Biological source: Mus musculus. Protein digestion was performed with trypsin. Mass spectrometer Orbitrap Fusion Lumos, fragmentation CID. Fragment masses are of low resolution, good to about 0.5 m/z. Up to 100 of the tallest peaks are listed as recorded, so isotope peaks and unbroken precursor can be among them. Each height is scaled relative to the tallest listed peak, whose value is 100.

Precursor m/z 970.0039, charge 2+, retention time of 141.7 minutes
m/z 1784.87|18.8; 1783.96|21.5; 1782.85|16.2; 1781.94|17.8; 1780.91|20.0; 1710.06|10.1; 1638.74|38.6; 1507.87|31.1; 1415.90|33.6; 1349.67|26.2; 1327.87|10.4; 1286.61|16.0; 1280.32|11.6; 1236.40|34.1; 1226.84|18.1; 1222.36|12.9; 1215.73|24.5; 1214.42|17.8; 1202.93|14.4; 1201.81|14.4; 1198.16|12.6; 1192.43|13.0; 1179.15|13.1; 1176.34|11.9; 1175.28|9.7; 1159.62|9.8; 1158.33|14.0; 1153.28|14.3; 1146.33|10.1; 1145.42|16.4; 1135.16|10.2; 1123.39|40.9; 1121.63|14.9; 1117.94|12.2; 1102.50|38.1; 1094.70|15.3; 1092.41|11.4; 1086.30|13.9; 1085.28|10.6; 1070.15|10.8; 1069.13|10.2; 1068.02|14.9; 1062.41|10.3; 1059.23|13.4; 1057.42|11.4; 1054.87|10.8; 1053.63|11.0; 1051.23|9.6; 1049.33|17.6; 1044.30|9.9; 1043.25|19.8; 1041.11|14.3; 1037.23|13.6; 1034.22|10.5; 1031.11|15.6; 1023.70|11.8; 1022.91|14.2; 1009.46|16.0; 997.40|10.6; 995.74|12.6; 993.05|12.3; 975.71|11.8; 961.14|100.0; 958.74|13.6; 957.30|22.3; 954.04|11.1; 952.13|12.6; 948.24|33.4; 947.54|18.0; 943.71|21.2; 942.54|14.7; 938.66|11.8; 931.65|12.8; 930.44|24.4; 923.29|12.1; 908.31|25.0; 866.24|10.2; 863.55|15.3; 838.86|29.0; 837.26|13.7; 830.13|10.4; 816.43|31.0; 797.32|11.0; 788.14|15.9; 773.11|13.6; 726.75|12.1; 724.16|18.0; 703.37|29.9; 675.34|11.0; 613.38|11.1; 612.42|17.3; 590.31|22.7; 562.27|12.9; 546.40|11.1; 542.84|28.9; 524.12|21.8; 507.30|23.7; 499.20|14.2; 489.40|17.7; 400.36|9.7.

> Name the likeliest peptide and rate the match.
* (+229.16)-AMGTLLNTAIAEMMSR	99%

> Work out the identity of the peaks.
mz,ion
489.40,b3+
524.12,y4+
562.27,a4+ or y10++
590.31,b4+
675.34,a5+ or y12++
703.37,b5+
724.16,y6+
816.43,b6+
837.26,y7+
908.31,y8+
930.44,b7+
961.14,precursor-H2O++
1009.46,y9+
1102.50,b9+
1123.39,y10+
1215.73,b10+
1236.40,y11+
1286.61,b11+
1349.67,y12+
1415.90,b12+
1507.87,y14+
1638.74,y15+

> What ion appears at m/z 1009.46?
mz=1009.46; ion=y9+; description=the last 9 residues (TAIAEMMSR), charge 1+

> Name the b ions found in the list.
b3, b4, b5, b6, b7, b9, b10, b11 and b12.

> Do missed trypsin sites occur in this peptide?
None were missed.

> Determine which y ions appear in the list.
y4, y6, y7, y8, y9, y10, y11, y12, y14 and y15.